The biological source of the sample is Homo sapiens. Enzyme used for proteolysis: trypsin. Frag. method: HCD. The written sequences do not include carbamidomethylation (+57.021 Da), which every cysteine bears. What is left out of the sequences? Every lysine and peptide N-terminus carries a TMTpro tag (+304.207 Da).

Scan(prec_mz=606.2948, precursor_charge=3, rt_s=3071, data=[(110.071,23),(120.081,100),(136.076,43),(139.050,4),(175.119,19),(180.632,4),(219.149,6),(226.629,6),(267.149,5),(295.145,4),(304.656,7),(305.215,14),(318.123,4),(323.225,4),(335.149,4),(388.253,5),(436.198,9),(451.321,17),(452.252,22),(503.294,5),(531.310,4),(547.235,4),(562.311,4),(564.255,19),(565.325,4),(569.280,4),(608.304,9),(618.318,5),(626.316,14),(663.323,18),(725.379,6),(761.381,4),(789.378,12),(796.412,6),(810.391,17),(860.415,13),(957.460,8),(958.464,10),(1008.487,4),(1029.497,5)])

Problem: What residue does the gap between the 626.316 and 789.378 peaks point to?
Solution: The step is 163.062; tyrosine (Y) has residue mass 163.063 and matches it.

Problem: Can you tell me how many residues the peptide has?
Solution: Length: 12 residues.

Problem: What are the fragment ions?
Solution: 175.119 = y1 +R, 335.149 = y2 +C, 436.198 = y3 +T, 564.255 = y4 +Q, 663.323 = y5 +V, 810.391 = y6 +F, 957.460 = y7 +F, 452.252 = b1 +M(+15.99), 626.316 = b3 +SS, 789.378 = b4 +Y, 860.415 = b5 +A, 318.123 = y2-17, 562.311 = b3-64, 608.304 = b3-18, 725.379 = b4-64, 796.412 = b5-64, 761.381 = a4, 267.149 = internal FF-28, 295.145 = internal FF, 120.081 = imm. F, 136.076 = imm. Y, 305.215 = tag ion

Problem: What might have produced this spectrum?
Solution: M(+15.99)SSYAFFVQTCR
Match probability: 0.99
Other contenders: none in contention

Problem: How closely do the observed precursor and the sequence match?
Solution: The theoretical value, m/z 606.2942, yields a relative error of +0.9 ppm.

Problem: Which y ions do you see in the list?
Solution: y1, y2, y3, y4, y5, y6 and y7.

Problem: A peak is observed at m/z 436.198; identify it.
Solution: m/z 436.198 corresponds to y3, i.e. the last 3 residues (TCR), charge 1+.